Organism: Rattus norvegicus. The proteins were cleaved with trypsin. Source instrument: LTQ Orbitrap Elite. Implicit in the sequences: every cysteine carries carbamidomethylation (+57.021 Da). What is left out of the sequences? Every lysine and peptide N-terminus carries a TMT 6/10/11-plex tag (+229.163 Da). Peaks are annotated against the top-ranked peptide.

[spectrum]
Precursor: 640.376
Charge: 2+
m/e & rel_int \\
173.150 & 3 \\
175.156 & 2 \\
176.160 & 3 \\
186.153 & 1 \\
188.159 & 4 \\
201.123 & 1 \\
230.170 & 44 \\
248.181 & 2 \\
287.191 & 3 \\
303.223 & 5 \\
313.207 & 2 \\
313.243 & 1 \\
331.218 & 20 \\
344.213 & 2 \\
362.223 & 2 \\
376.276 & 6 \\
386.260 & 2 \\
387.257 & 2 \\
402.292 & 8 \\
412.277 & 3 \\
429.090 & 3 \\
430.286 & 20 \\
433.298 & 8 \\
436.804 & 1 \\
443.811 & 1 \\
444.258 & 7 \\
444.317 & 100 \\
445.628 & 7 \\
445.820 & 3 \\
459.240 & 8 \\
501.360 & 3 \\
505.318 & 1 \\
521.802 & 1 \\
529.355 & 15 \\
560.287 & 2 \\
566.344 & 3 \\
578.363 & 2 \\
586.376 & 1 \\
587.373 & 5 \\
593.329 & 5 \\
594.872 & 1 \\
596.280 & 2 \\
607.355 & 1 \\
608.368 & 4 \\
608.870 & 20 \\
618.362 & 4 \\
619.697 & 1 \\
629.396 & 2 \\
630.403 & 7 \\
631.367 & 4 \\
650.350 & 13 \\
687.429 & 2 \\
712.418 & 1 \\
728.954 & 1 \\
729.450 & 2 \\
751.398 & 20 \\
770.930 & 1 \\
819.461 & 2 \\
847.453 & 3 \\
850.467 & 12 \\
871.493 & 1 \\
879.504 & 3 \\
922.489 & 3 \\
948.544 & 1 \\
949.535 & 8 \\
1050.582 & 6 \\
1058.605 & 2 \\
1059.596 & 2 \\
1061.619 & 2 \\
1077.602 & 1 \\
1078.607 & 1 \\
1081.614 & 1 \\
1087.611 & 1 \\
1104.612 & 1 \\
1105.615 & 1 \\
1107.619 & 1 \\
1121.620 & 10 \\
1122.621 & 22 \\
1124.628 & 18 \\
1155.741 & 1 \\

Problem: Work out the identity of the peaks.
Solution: 230.17 cleaved tag, 303.22 a1, 331.22 b1, 376.28 y1, 402.29 a2, 412.28 b2-18, 430.29 b2, 433.30 y2, 501.36 a3, 529.36 b3, 593.33 y3, 630.40 b4, 631.37 p-18^2+, 650.35 y4, 687.43 b5, 751.40 y5, 819.46 a6, 847.45 b6, 850.47 y6, 949.54 y7

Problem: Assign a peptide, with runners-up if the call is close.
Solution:
1) TVVTGCGK (99%)